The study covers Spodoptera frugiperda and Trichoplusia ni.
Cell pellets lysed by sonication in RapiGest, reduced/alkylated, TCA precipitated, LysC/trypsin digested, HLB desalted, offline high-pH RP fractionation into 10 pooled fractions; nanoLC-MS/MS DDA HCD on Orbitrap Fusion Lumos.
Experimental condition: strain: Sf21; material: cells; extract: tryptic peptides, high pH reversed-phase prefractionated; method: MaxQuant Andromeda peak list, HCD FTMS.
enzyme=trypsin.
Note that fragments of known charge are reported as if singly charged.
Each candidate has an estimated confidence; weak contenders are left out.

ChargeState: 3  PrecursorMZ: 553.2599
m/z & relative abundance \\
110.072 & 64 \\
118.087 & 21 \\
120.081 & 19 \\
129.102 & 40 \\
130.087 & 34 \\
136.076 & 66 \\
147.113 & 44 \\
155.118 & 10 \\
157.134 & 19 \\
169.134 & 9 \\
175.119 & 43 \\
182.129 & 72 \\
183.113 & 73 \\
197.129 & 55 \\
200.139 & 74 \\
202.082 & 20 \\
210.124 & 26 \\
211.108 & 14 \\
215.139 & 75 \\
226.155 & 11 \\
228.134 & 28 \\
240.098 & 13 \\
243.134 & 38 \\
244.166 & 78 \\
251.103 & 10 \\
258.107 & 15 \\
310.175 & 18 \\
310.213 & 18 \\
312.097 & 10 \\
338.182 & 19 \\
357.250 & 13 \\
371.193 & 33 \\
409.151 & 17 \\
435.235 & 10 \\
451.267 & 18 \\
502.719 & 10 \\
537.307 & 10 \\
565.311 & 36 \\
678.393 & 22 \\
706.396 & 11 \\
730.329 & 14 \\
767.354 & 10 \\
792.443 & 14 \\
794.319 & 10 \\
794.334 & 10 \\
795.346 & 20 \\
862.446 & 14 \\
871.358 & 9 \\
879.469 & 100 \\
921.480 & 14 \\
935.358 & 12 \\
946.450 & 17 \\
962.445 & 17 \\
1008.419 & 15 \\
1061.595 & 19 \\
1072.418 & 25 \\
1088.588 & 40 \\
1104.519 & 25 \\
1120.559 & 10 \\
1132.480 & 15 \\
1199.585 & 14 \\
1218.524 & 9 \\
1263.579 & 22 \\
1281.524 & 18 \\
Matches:
1) LEQVHGLM[Oxidation]SHDYNV: fairly high, 90%
Molecular formula: C71H108N20O24S; Monoisotopic mass: 1656.7566 Da; Precursor mass error: +0.8 ppm; Explained intensity: 20%; Bond coverage: 4 of 13; Order taken from the database: L1-E2, V4-D11, Y12-N13
Peak assignments:
mz,ion
118.087,y1
243.134,b2
371.193,b3
1263.579,b11
1199.585,b11-CH4SO
215.139,a2
110.072,H immonium
136.076,Y immonium